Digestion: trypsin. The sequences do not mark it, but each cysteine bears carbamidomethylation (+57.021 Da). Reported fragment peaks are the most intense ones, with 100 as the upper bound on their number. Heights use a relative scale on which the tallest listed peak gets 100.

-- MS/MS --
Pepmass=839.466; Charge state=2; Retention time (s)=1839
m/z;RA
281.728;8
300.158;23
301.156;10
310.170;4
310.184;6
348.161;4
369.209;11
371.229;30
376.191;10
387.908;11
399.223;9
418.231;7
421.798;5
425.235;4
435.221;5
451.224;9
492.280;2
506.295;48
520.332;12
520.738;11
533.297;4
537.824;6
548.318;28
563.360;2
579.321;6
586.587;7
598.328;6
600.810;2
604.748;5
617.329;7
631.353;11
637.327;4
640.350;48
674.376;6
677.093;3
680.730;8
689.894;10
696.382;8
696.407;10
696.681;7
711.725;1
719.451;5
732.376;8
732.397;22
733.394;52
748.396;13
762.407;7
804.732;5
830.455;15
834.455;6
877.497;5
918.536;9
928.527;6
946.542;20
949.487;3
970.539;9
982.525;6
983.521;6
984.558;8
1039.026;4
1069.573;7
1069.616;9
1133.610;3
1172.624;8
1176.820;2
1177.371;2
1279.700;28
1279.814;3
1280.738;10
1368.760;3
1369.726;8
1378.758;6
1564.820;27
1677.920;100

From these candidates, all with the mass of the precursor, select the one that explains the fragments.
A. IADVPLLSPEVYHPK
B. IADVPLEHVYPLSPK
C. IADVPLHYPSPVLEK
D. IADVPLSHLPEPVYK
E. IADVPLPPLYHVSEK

Answer: D, IADVPLSHLPEPVYK.

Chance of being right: 99%
Peaks accounted for: 300.158: b3, 310.170: y2, 371.229: a4, 399.223: b4, 425.235: int. DVPL, 506.295: y4, 548.318: int. PLSHL, 617.329: y5-H2O, 631.353: y11-H2O 2+, 640.350: y11 2+, 689.894: y12 2+, 696.382: b7, 732.397: y6, 830.455: p-H2O 2+, 918.536: a9, 928.527: b9-H2O, 946.542: b9, 982.525: y8, 983.521: y8 isotope, 1069.573: y9, 1172.624: b11, 1279.700: y11, 1368.760: b13, 1378.758: y12, 1564.820: y14, 1677.920: p